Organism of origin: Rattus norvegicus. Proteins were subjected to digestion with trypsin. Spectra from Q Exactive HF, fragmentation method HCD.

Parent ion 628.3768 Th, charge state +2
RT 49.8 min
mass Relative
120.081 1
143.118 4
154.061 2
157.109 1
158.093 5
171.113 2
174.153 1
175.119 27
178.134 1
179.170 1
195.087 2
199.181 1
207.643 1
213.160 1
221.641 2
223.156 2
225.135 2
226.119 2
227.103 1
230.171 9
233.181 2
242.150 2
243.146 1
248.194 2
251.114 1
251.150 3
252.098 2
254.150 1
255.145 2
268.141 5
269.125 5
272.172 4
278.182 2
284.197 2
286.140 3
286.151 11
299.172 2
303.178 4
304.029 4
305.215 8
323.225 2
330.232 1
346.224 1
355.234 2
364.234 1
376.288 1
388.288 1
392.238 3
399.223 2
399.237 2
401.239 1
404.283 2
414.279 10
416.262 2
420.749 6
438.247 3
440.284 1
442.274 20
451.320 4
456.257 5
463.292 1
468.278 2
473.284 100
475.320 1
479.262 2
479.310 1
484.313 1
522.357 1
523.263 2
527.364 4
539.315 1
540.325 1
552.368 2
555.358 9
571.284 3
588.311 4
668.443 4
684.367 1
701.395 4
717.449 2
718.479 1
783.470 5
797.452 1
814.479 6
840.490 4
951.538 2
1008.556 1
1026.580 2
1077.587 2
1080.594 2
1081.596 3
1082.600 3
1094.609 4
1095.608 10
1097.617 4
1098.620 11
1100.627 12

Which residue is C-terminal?
Arginine, i.e. R.

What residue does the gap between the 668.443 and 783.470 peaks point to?
The interval measures 115.027 and matches aspartate (D), residue mass 115.027.

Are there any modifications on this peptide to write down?
Yes, it has a TMTpro tag on the N-terminus.

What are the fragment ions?
175.119 [y_1 +R]; 303.178 [y_2 +Q]; 416.262 [y_3 +I]; 473.284 [y_4 +G]; 588.311 [y_5 +D]; 701.395 [y_6 +L]; 814.479 [y_7 +L]; 442.274 [b_1 +(tmtpro)-H]; 555.358 [b_2 +L]; 668.443 [b_3 +L]; 783.470 [b_4 +D]; 392.238 [b_4^2]; 840.490 [b_5 +G]; 420.749 [b_5^2]; 157.109 [y_1-H2O]; 158.093 [y_1-NH3]; 286.151 [y_2-NH3]; 399.237 [y_3-NH3]; 456.257 [y_4-NH3]; 571.284 [y_5-NH3]; 684.367 [y_6-NH3]; 797.452 [y_7-NH3]; 414.279 [a_1]; 527.364 [a_2]; 143.118 [int. GI-CO]; 171.113 [int. GI]; 242.150 [int. IQ]; 286.140 [int. LDG]; 299.172 [int. GIQ]; 399.223 [int. LLDG]; 305.215 [whole tag]

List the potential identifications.
(tmtpro)-HLLDGIQR
Chance of being right: 99%

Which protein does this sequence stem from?
Cysteine sulfinic acid decarboxylase (Csad, Q64611), residues 288 to 295.